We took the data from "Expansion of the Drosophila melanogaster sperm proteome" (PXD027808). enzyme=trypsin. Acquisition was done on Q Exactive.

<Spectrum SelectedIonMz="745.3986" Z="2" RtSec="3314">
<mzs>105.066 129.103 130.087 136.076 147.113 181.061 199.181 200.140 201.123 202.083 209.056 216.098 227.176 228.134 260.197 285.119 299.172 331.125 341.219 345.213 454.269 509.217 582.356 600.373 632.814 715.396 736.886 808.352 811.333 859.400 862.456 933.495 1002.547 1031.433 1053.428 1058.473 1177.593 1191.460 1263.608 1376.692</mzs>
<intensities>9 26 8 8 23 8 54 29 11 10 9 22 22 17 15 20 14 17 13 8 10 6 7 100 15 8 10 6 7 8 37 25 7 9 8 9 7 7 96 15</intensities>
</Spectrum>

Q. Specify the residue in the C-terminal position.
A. Lysine, symbol K.

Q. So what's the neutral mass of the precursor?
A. A neutral mass of 1488.783 Da follows from (m/z − 1.00728) × 2.

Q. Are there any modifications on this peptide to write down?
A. No, none.

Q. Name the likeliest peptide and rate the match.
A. ILSNEAFDPDKIK 0.99

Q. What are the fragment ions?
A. 600.37 [y_5] | 1263.61 [y_11] | 199.18 [a_2] | 862.46 [y_7] | 129.10 [y_1-H2O] | 933.50 [y_8] | 147.11 [y_1] | 227.18 [b_2] | 331.13 [int(SNE)] | 260.20 [y_2] | 1376.69 [y_12] | 201.12 [int(LS)] | 736.89 [precursor-NH3^2+] | 202.08 [int(SN)] | 130.09 [y_1-NH3] | 715.40 [y_6] | 582.36 [y_5-H2O]

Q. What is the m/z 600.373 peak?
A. Identity of m/z 600.373: y_5 - the last 5 residues (PDKIK), charge 1+.